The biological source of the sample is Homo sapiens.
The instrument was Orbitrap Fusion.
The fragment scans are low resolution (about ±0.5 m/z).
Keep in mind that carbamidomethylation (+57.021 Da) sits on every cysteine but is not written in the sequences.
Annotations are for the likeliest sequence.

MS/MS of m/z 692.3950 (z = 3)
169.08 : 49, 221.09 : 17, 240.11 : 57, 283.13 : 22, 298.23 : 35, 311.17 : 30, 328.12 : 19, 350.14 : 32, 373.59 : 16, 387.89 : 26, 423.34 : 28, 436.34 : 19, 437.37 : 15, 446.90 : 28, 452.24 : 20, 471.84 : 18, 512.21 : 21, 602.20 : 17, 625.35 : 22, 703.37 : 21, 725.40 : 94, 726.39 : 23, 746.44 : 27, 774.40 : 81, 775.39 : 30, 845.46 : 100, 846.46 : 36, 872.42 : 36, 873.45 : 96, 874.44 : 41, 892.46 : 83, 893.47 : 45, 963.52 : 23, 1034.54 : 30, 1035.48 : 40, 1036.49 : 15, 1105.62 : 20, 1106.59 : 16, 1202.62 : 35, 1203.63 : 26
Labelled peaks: none
Best candidate: none found